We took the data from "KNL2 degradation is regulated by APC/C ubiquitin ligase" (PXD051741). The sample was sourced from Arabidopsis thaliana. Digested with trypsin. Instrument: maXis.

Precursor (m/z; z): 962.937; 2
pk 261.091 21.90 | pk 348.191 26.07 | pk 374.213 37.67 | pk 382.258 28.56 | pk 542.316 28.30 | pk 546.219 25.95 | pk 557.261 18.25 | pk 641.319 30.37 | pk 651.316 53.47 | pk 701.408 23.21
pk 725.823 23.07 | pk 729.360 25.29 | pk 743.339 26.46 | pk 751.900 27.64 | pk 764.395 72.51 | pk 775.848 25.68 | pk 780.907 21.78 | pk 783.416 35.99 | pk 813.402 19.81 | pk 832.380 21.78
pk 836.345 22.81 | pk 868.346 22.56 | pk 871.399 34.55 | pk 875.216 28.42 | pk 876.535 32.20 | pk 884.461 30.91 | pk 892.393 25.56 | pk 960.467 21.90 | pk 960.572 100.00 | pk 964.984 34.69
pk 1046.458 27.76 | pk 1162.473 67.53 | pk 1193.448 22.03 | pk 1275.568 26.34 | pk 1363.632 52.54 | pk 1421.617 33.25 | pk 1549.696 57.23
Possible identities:
1. DFIQFLDSM[Oxidation]YMEEIK, possible, 50%
2. DFIQFLDSMYM[Oxidation]EEIK, possible, 40%
These differ only in where the modification sits.
Matched peaks, taking the likeliest candidate: 764.395 = b6, 1549.696 = y12, 651.316 = b5, 1046.458 = y8, 348.191 = a3